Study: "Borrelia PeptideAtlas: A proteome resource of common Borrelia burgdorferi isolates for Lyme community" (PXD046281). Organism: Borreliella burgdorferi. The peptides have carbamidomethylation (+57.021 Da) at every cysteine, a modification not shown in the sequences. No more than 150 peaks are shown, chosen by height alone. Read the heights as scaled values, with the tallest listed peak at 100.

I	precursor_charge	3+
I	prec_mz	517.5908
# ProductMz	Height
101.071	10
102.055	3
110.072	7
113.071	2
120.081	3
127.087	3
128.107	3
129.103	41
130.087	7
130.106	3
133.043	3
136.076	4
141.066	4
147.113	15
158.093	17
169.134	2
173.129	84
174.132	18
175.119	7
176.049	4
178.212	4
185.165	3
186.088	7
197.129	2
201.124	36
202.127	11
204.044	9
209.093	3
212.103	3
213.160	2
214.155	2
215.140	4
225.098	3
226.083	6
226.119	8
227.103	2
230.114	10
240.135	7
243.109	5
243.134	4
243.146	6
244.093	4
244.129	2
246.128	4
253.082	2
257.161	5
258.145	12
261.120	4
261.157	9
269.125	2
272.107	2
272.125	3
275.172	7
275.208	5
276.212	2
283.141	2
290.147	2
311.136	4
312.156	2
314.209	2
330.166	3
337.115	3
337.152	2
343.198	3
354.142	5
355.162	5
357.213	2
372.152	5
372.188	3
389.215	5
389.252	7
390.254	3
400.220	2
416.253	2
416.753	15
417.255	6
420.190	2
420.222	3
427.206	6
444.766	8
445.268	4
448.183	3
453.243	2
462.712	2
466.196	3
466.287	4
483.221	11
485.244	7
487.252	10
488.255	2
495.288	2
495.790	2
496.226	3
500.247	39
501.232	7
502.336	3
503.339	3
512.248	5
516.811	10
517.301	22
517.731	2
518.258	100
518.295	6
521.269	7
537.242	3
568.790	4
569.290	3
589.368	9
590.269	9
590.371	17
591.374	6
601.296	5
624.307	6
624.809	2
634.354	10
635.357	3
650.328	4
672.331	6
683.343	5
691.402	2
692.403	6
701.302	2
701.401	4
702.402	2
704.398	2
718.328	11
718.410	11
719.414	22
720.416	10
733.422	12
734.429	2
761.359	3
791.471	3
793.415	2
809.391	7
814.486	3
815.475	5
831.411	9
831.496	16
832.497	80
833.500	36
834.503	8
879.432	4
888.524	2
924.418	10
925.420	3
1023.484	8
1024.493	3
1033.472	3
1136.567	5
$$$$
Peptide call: NATQIVN[+0.9840]HANPENK
Confidence in the match: 99%
Other contenders: nothing close
Modified residues: deamidation on N7
Elemental formula: C64H103N21O24
Calculated monoisotopic mass: 1549.7485 Da
Precursor error: +1.3 ppm
Share of listed intensity explained: 19%
Residues the ladder does not order: N1-A2, T3-Q4, P11-E12
Assigned peaks: y1+ (147.113), y2+ (261.157), y4+ (487.252), y4++ (244.129), y5+ (601.296), y6+ (672.331), y7+ (809.391), y8+ (924.418), y8++ (462.712), y9+ (1023.484), y9++ (512.248), y10+ (1136.567), y10++ (568.790), y12++ (683.343), b2+ (186.088), b8+ (879.432), y1-H2O+ (129.103), y1-NH3+ (130.087), y2-H2O+ (243.146), y3-H2O+ (372.188), y11-NH3++ (624.307), b3-H2O+ (269.125), a2+ (158.093), immonium Q (101.071), immonium E (102.055), immonium H (110.072), y1-H2O+ 13C (130.106), y4+ 13C (488.255), y10++ 13C (569.290), y11-NH3++ 13C (624.809), y8+ 13C (925.420), y9+ 13C (1024.493)